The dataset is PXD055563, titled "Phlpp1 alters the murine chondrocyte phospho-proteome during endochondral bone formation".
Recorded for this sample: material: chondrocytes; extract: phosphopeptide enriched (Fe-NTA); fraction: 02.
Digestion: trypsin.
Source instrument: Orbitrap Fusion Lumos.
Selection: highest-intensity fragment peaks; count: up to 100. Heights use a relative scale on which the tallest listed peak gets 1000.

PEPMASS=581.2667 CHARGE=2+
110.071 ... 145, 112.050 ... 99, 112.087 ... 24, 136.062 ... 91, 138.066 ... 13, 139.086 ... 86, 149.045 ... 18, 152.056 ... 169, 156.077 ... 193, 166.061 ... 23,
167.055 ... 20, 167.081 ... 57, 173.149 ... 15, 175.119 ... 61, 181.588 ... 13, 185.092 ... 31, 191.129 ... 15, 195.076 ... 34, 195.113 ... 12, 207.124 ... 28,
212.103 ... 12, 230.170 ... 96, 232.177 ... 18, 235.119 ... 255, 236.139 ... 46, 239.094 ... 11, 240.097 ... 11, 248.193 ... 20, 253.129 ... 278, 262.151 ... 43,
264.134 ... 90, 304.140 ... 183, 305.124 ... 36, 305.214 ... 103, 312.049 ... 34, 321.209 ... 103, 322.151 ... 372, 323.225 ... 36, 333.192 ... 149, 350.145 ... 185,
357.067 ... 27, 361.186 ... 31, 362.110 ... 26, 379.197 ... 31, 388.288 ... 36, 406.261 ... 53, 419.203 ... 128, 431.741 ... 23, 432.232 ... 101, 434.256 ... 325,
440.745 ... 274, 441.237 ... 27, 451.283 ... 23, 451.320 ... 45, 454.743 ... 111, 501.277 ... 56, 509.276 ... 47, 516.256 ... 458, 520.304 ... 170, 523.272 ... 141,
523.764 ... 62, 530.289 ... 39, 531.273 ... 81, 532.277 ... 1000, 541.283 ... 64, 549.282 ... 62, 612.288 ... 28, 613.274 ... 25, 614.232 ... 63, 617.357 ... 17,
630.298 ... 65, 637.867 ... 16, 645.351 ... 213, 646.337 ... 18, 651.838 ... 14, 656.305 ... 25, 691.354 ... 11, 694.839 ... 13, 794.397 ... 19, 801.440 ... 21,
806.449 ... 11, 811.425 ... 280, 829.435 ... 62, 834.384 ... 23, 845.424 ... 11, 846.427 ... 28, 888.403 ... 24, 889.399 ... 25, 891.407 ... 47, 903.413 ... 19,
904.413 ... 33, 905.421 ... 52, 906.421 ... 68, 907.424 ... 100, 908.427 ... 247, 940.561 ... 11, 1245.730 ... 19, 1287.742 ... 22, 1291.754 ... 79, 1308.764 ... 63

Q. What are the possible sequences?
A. [TMTpro]-ENPPS[Phospho]PH (0.99)

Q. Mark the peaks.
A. Imm-H = 110.07, y1-H2O = 138.07, y1 = 156.08, int PP = 195.11, int NP = 212.10, y2-H2O = 235.12, y2 = 253.13, tag ion = 305.21, y3-H3PO4 = 322.15, int PPS[Phospho] = 362.11, a1 = 406.26, y4-H3PO4 = 419.20, b1 = 434.26, y5-H3PO4 = 516.26, a2 = 520.30, b2-H2O = 530.29, b2-NH3 = 531.27, precursor-H3PO4++ = 532.28, y5 = 614.23, a3 = 617.36, y6-H3PO4 = 630.30, b3 = 645.35, b5-H3PO4 = 811.43

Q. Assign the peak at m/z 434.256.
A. It is b1 at m/z 434.256: the first residue (E), charge 1+.

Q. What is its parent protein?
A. Swi5-dependent recombination DNA repair protein 1 homolog (Sfr1, Q8BP27), residues 111 to 117.

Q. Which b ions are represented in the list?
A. b1 and b3.

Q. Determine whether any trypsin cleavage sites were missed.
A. No missed cleavages.